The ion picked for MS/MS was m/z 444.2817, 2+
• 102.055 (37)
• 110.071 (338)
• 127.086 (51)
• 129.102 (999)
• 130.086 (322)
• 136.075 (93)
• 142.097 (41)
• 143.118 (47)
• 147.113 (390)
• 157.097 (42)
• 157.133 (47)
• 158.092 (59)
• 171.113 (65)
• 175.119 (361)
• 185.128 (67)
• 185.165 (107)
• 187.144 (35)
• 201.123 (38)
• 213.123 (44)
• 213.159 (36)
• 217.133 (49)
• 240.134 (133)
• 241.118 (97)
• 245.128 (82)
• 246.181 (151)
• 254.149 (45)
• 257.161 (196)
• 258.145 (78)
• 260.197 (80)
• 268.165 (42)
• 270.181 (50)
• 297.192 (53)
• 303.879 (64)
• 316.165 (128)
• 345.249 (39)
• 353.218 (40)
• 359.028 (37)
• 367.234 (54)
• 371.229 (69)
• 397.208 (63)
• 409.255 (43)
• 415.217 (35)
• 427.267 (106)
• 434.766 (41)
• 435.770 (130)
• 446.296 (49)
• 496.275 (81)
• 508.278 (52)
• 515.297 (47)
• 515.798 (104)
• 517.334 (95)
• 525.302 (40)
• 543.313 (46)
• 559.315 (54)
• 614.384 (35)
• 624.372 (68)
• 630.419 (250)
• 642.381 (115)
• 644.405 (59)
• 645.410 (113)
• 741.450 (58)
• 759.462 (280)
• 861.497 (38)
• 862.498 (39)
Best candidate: EKLEKLK
Confidence: very weak
Lower-ranked matches: KEISVAIK (very weak)
Another sequence also explains some of the peaks.
Peak annotations under the best match: y1 +K at 147.113, y2 +L at 260.197, y4 +EK at 517.334, y5 +L at 630.419, b2 +EK at 258.145, b3 +L at 371.229, b6 +EKL at 741.450, y1-H2O at 129.102, y1-NH3 at 130.086, b2-H2O at 240.134, b2-NH3 at 241.118, b3-H2O at 353.218, a1 at 102.055, precursor-NH3++ at 435.770

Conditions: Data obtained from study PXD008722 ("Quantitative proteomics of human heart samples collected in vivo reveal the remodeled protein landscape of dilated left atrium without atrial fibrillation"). Sampled organism(s): Homo sapiens. Conditions of this sample: material: right atrium biopsy; clinical group: mitral valve regurgitation; fraction: 9. Digestion protease: trypsin. Setup: Q Exactive, HCD.